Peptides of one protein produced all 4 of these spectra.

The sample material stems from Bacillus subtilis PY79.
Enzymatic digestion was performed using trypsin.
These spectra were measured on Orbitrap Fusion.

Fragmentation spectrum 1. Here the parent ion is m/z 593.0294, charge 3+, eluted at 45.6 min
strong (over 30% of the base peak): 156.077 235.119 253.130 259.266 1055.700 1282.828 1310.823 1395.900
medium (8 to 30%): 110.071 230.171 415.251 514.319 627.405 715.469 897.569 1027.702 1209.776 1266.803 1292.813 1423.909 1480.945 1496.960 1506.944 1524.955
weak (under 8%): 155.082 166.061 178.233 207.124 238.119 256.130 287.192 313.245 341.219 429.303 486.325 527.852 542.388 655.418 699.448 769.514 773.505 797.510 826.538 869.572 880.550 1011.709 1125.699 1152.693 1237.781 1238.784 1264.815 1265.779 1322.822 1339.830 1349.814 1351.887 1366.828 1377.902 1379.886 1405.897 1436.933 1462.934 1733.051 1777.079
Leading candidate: [TMT6plex]-GQVLAK[TMT6plex]PGTITPH, 0.99
Ions assigned: 110.07 (immonium H), 155.08 (int PG), 156.08 (y1), 230.17 (intact tag), 235.12 (y2-H2O), 238.12 (int PGT-H2O), 253.13 (y2), 256.13 (int PGT), 287.19 (b1), 341.22 (int QVL), 415.25 (b2), 429.30 (int AK[TMT6plex]), 486.33 (a3), 514.32 (b3), 542.39 (int LAK[TMT6plex]), 627.41 (b4), 1027.70 (a6), 1055.70 (b6), 1209.78 (b8), 1282.83 (a9), 1292.81 (b9-H2O), 1310.82 (b9), 1405.90 (b10-H2O), 1423.91 (b10), 1496.96 (a11), 1506.94 (b11-H2O), 1524.96 (b11), 1777.08 (precursor)

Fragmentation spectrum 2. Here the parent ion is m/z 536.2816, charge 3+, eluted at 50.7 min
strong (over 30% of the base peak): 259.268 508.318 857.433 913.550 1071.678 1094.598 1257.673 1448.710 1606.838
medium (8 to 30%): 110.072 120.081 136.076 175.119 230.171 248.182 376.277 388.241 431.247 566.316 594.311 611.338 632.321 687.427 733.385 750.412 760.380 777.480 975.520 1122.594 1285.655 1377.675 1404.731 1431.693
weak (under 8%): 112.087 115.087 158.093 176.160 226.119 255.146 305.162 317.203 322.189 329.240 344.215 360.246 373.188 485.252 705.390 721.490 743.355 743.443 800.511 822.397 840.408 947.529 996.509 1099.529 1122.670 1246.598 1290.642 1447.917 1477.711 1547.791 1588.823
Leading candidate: [TMT6plex]-SNYRPQFYFR, 0.99
Ions assigned: 112.09 (immonium R-NH3), 120.08 (immonium F), 136.08 (immonium Y), 158.09 (y1-NH3), 175.12 (y1), 230.17 (intact tag), 305.16 (y2-NH3), 317.20 (b1), 322.19 (y2), 373.19 (int PQF), 431.25 (b2), 485.25 (y3), 566.32 (a3), 594.31 (b3), 632.32 (y4), 733.39 (b4-NH3), 743.36 (y5-NH3), 750.41 (b4), 760.38 (y5), 840.41 (y6-NH3), 857.43 (y6), 947.53 (a6), 975.52 (b6), 996.51 (y7-NH3), 1094.60 (a7), 1122.59 (b7), 1285.66 (b8), 1290.64 (y9), 1606.84 (precursor)

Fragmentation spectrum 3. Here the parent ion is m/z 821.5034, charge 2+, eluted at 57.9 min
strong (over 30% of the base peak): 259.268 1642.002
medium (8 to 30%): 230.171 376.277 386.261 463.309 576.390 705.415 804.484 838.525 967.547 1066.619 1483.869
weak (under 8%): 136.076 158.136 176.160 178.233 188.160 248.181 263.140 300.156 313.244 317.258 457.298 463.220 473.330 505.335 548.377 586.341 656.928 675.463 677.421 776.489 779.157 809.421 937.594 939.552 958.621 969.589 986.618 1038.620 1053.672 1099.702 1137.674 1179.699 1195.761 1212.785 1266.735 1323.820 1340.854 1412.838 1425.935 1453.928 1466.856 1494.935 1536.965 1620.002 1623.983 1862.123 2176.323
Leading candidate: FK[TMT6plex]AEVYVLSK[TMT6plex], 0.99
Ions assigned: 136.08 (immonium Y), 230.17 (intact tag), 300.16 (int AEV), 376.28 (y1), 463.22 (int AEVY), 463.31 (y2), 505.34 (b2), 548.38 (a3), 576.39 (y3), 675.46 (y4), 677.42 (a4), 705.42 (b4), 776.49 (a5), 804.48 (b5), 838.53 (y5), 937.59 (y6), 939.55 (a6), 967.55 (b6), 1038.62 (a7), 1066.62 (b7), 1137.67 (y8), 1179.70 (b8), 1266.74 (b9), 1494.94 (y9), 1642.00 (precursor)

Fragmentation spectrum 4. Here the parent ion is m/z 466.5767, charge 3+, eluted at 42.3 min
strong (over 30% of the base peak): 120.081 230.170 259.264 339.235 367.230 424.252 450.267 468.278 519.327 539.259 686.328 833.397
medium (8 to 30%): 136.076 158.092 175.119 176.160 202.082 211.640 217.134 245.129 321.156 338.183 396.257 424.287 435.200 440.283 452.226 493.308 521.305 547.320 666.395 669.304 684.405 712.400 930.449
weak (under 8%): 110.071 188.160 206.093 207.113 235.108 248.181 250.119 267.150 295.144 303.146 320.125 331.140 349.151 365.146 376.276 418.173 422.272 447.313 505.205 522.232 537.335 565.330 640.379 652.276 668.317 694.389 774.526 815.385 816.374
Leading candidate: [TMT6plex]-HTPFFSNYR, 0.99
Ions assigned: 110.07 (immonium H), 120.08 (immonium F), 136.08 (immonium Y), 158.09 (y1-NH3), 175.12 (y1), 202.08 (int SN), 207.11 (int FS-CO), 217.13 (int PF-CO), 230.17 (intact tag), 235.11 (int FS), 245.13 (int PF), 267.15 (int FF-CO), 295.14 (int FF), 321.16 (y2-NH3), 331.14 (int FSN-H2O), 338.18 (y2), 339.24 (a1), 349.15 (int FSN), 365.15 (int SNY), 367.23 (b1), 435.20 (y3-NH3), 440.28 (a2), 450.27 (b2-H2O), 452.23 (y3), 468.28 (b2), 522.23 (y4-NH3), 537.34 (a3), 539.26 (y4), 547.32 (b3-H2O), 565.33 (b3), 668.32 (y5-H2O), 669.30 (y5-NH3), 684.41 (a4), 686.33 (y5), 694.39 (b4-H2O), 712.40 (b4), 815.39 (y6-H2O), 816.37 (y6-NH3), 833.40 (y6), 930.45 (y7)

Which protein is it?
Elongation factor Tu (tuf, P33166).

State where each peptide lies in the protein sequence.
GQVLAKPGTITPH (292-304), FKAEVYVLSK (307-316), HTPFFSNYR (322-330), SNYRPQFYFR (327-336).

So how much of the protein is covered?
The covered part amounts to 38 of 396 residues (10%).